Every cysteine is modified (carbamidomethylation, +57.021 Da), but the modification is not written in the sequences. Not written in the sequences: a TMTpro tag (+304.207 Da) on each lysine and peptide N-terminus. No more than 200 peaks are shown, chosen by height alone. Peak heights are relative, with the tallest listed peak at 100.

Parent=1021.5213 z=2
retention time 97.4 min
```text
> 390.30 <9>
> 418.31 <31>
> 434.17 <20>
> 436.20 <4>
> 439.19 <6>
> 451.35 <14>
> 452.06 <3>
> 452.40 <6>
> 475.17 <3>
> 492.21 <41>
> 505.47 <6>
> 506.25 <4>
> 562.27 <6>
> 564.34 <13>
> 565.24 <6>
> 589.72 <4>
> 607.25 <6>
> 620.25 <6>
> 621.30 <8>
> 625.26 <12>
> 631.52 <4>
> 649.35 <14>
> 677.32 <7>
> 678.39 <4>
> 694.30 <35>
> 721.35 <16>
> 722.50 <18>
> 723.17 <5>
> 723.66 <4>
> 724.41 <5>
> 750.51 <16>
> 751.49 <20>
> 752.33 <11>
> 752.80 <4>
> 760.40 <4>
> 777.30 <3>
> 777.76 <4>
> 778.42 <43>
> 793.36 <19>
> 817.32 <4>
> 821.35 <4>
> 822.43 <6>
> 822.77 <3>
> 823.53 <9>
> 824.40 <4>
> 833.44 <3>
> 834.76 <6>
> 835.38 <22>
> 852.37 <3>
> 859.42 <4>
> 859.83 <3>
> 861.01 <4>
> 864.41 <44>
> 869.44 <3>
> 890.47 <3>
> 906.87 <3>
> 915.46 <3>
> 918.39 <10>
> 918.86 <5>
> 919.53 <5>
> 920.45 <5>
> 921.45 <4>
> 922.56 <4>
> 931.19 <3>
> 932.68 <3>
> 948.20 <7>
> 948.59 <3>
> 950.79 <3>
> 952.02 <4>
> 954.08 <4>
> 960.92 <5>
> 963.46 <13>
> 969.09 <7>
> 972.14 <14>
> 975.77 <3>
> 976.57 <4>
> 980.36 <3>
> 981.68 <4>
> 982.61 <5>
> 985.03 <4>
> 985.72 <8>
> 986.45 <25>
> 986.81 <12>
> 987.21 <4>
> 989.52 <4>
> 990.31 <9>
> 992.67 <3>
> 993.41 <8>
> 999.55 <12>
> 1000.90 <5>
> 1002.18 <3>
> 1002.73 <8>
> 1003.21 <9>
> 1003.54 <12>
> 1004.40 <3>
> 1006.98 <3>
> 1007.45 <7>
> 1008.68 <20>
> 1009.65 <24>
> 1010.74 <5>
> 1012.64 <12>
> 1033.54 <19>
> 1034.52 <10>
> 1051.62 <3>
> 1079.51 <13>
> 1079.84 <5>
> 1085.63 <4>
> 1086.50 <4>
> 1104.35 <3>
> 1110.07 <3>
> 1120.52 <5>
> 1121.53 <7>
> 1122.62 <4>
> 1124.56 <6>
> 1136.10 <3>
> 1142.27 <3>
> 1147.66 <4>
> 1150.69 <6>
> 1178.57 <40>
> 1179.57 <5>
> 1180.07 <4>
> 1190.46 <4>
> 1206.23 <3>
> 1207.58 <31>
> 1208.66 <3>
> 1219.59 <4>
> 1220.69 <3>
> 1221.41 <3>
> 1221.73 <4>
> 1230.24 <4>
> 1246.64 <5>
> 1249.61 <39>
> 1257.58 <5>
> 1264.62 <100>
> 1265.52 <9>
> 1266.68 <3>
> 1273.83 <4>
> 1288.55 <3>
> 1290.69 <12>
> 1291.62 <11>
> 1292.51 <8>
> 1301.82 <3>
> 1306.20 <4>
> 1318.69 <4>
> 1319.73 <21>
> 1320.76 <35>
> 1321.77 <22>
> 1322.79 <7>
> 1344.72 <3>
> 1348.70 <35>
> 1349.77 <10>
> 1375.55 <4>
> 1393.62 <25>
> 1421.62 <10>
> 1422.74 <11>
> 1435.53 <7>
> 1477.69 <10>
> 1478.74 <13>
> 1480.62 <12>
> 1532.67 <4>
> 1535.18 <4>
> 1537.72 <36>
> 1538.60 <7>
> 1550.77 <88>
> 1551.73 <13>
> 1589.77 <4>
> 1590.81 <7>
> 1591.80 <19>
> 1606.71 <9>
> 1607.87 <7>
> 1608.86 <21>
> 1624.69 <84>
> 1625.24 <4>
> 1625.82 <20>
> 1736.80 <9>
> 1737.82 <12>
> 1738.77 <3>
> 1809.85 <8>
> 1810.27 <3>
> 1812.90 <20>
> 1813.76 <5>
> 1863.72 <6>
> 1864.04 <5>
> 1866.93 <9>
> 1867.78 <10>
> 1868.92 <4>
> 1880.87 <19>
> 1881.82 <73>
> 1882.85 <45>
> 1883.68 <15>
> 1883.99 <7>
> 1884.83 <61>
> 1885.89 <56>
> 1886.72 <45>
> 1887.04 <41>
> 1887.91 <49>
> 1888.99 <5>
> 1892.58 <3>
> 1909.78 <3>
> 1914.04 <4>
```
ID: LSGSEGPFVAVSDWMR
Assignment confidence: high, 99%
Mods: only the fixed ones | Theoretical neutral mass: 2041.0264 Da | Error: +0.8 ppm | Explained intensity: 38% | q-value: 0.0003 | Protein match: Pyruvate dehydrogenase E1 component (KY5_2447, A0A291Q7I9) | Residues: 810-825 | Protein's organism: Streptomyces formicae
Peak annotations: 492.21 [y3], 607.25 [y4], 694.30 [y5], 793.36 [y6], 864.41 [y7], 963.46 [y8], 1207.58 [y10], 1264.62 [y11], 1393.62 [y12], 1480.62 [y13], 1537.72 [y14], 1624.69 [y15], 418.31 [b1], 562.27 [b3], 649.35 [b4], 778.42 [b5], 835.38 [b6], 1079.51 [b8], 1178.57 [b9], 1249.61 [b10], 1348.70 [b11], 1550.77 [b13], 1736.80 [b14], 475.17 [y3-NH3], 1246.64 [y11-H2O], 1606.71 [y15-H2O], 760.40 [b5-H2O], 817.32 [b6-H2O], 1532.67 [b13-H2O], 390.30 [a1], 621.30 [a4], 1012.64 [precursor-H2O 2+], 1179.57 [b9 M+1], 1208.66 [y10 M+1], 1265.52 [y11 M+1], 1349.77 [b11 M+1], 1538.60 [y14 M+1], 1551.73 [b13 M+1], 1607.87 [y15-H2O M+1]

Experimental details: The biological source of the sample is Streptomyces formicae. The sample: material: whole-cell biomass; medium: SFM agar; time: 5 days growth. Protease for the digest: trypsin. Instrument and fragmentation method: Orbitrap Eclipse, CID. The fragment scans are low resolution (about ±0.5 m/z).